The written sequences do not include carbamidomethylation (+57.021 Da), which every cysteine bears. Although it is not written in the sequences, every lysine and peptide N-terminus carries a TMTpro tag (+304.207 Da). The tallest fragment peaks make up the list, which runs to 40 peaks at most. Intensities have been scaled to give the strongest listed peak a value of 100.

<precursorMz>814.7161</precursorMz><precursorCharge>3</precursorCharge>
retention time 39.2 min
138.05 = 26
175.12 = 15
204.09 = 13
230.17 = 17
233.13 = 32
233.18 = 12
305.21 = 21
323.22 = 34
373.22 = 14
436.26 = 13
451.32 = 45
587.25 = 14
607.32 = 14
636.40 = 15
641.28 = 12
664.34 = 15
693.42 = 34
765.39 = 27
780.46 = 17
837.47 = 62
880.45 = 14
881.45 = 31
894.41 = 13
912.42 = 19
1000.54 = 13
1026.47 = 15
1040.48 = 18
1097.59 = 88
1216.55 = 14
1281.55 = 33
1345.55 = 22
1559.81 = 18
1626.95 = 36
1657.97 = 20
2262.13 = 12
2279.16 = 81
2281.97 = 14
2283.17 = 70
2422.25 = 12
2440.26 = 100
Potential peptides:
  MGGGGTM[Oxidation]NM[Oxidation]GDPYGSGGQK (prob. 99%)
Modified residues: oxidation on M7 and oxidation on M9
Elemental formula: C87[13C]14H162N24[15N]4O35S3
Monoisotopic mass: 2441.1271 Da
Error: -0.2 ppm
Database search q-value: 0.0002
Protein: Splicing factor proline and glutamine rich (Sfpq, A0ABZ3NND6)
Residues: 625-643
Protein's organism: Rattus norvegicus
Neutral mass: 2441.126 Da
Residues whose order the peaks leave open: M9-D11, G14-S15, G17-Q18
Ions assigned:
mz,ion
451.32,y1+
636.40,y3+
693.42,y4+
837.47,y6+
1000.54,y7+
1097.59,y8+
436.26,b1+
607.32,b4+
664.34,b5+
765.39,b6+
912.42,b7+
1026.47,b8+
1345.55,b11+
894.41,b7-H2O+
1281.55,b11-CH4SO+
305.21,intact tag

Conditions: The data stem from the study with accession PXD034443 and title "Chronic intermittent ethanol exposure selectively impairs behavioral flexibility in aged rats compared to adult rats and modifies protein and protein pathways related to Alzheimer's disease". The sample material stems from Rattus norvegicus. Recorded for this sample: material: hippocampus; time: aged (70 weeks old at start); tmt mix: ethanol gavage and water gavage rats; fraction: 1. Enzyme used for proteolysis: trypsin. Instrument used: Q Exactive HF.